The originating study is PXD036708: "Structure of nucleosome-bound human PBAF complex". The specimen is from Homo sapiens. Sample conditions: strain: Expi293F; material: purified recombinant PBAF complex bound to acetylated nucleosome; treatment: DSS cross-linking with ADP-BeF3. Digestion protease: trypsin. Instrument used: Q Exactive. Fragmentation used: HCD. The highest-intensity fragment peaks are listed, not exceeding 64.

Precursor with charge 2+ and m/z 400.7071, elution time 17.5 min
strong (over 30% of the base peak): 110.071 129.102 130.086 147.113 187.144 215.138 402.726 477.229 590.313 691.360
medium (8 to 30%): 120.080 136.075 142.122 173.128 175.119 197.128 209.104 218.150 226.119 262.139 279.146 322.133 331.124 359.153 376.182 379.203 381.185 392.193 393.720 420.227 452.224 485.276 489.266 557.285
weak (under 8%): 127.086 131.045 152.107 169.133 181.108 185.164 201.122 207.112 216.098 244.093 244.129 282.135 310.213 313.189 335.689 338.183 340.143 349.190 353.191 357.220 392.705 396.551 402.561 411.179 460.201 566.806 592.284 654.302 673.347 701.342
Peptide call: [+43.0058]-SIHAMAK [75%]
Precursor neutral mass: 799.400 Da
Fragment assignments: 110.071: imm. H | 129.102: y1-H2O | 130.086: y1-NH3 | 131.045: b1 | 147.113: y1 | 201.122: y2-NH3 | 218.150: y2 | 226.119: b2-H2O | 244.129: b2 | 279.146: y5++ | 335.689: y6++ | 340.143: internal HAM | 349.190: y3 | 353.191: a3 | 381.185: b3 | 392.193: prec-NH3++ | 411.179: internal HAMA | 420.227: y4 | 452.224: b4 | 557.285: y5 | 654.302: b6